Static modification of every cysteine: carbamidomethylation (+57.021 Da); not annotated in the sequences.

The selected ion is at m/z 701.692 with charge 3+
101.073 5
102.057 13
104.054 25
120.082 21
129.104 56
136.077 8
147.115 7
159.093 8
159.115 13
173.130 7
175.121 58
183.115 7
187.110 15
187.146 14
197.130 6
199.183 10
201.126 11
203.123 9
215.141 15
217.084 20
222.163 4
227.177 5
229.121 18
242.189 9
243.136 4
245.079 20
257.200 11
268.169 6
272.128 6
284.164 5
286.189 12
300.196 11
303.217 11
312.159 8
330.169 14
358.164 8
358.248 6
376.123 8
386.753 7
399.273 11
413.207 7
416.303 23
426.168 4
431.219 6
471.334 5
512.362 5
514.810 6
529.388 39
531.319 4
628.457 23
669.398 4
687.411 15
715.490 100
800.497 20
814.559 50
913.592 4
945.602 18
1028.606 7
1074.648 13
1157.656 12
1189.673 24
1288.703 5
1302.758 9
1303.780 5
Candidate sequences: unknown

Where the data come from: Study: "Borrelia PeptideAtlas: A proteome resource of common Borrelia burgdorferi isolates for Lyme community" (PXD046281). In terms of species, the sample is from Borreliella burgdorferi. Conditions of this sample: strain: B31; time: stationary phase; method: Q Exactive.